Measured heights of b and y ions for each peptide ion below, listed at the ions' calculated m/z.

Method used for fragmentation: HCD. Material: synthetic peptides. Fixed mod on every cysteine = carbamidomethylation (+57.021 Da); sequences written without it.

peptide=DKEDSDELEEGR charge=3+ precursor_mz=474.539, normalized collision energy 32
[175.119,0.11] y1,[232.140,0.38] y2,[244.129,0.06] b2,[302.158,0.05] y5^2+
[345.632,0.02] b6^2+,[361.183,0.50] y3,[373.172,0.06] b3,[488.199,0.12] b4
[490.226,1.00] y4,[575.231,0.08] b5,[603.310,0.33] y5,[690.258,0.22] b6
[819.300,0.24] b7,[932.384,0.02] b8

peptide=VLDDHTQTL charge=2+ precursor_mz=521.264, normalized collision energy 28
[132.102,0.18] y1,[213.160,0.42] b2,[233.150,0.31] y2,[328.187,0.03] b3
[405.193,0.08] b7^2+,[455.717,0.09] b8^2+,[471.730,0.04] y8^2+,[580.273,0.04] b5
[599.315,0.05] y5,[714.342,0.08] y6,[809.379,0.31] b7,[829.369,1.00] y7
[910.427,0.24] b8,[942.453,0.45] y8

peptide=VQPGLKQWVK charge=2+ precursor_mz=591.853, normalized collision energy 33
[147.113,0.22] y1,[228.134,0.33] b2,[246.181,0.04] y2,[429.763,0.03] y7^2+
[432.261,0.05] y3,[478.290,0.74] y8^2+,[542.319,0.05] y9^2+,[560.319,0.12] y4
[688.414,0.10] y5,[801.498,0.04] y6,[858.520,0.13] y7,[955.572,1.00] y8

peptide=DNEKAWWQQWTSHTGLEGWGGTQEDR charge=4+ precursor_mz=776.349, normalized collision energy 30
[175.119,0.14] y1,[230.077,0.07] b2,[244.111,0.07] b4^2+,[274.127,0.02] y4^2+
[290.146,0.09] y2,[324.651,0.04] y5^2+,[359.120,0.06] b3,[372.669,0.18] b6^2+
[381.672,0.02] y7^2+,[419.188,0.14] y3,[465.709,0.05] b7^2+,[474.712,0.05] y8^2+
[487.215,0.04] b4,[529.738,0.01] b8^2+,[547.247,0.17] y4,[558.252,0.11] b5
[648.295,0.11] y5,[682.308,0.02] y18^3+,[705.316,0.32] y6,[744.331,0.35] b6
[762.338,1.00] y7,[852.716,0.02] b22^3+,[865.890,0.04] y16^2+,[915.425,0.02] y23^3+
[928.411,0.02] b15^2+,[930.410,0.12] b7,[948.417,0.09] y8,[958.930,0.10] y17^2+
[984.953,0.07] b16^2+,[1005.438,0.17] y9,[1022.959,0.04] y18^2+,[1049.474,0.07] b17^2+
[1058.469,0.04] b8,[1077.985,0.20] b18^2+,[1186.528,0.04] b9

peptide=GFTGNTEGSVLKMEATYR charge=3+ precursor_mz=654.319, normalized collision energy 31
[175.119,0.17] y1,[205.097,0.48] b2,[306.145,0.16] b3,[338.182,0.06] y2
[439.230,0.10] y3,[449.726,0.18] y7^2+,[506.268,0.03] y8^2+,[510.267,0.32] y4
[555.802,0.03] y9^2+,[599.318,0.10] y10^2+,[627.829,0.41] y11^2+,[639.310,0.38] y5
[692.350,0.33] y12^2+,[742.874,0.55] y13^2+,[770.350,0.76] y6,[799.896,0.42] y14^2+
[828.406,1.00] y15^2+,[878.930,0.97] y16^2+,[898.445,0.61] y7,[1011.529,0.46] y8
[1110.598,0.09] y9,[1197.630,0.08] y10,[1254.651,0.18] y11,[1383.694,0.07] y12

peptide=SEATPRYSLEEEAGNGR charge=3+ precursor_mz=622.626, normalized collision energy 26
[217.082,0.34] b2,[232.140,0.02] y2,[237.625,0.01] y5^2+,[288.119,0.10] b3
[346.183,0.03] y3,[389.167,0.08] b4,[403.205,0.25] y4,[474.242,0.27] y5
[567.775,0.04] b10^2+,[603.284,0.18] y6,[632.296,0.06] b11^2+,[696.818,0.04] b12^2+
[732.327,0.18] y7,[739.355,0.57] y13^2+,[789.879,0.27] y14^2+,[825.398,1.00] y15^2+
[861.370,0.08] y8,[889.919,0.02] y16^2+,[892.416,0.05] b8,[1005.500,0.08] b9
[1134.543,0.09] b10,[1263.585,0.05] b11

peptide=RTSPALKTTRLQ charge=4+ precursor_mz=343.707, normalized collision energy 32
[147.076,0.66] y1,[258.156,0.39] b2,[260.160,0.09] y2,[345.188,1.00] b3
[373.730,0.11] y6^2+,[416.262,0.20] y3,[465.790,0.09] y8^2+,[513.278,0.07] b5
[517.309,0.30] y4,[618.357,0.98] y5,[746.452,0.53] y6,[859.536,0.13] y7

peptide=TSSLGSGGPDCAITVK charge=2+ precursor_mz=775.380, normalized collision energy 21
[147.113,0.31] y1,[189.087,0.08] b2,[246.181,0.16] y2,[276.119,0.23] b3
[347.229,0.72] y3,[389.203,0.25] b4,[446.225,0.17] b5,[460.313,0.11] y4
[531.350,0.08] y5,[533.257,0.18] b6,[552.771,0.03] y11^2+,[581.282,0.14] y12^2+
[590.278,0.11] b7,[637.824,0.44] y13^2+,[647.299,0.15] b8,[681.340,0.84] y14^2+
[691.381,0.09] y6,[724.856,0.09] y15^2+,[744.352,0.05] b9,[806.408,0.02] y7
[859.379,0.04] b10,[903.460,0.45] y8,[960.482,0.48] y9,[1017.503,0.72] y10
[1019.410,0.02] b11,[1090.447,0.05] b12,[1104.535,0.48] y11,[1161.557,1.00] y12
[1203.531,0.20] b13,[1274.641,0.07] y13,[1304.579,0.05] b14,[1361.673,0.04] y14
[1403.647,0.10] b15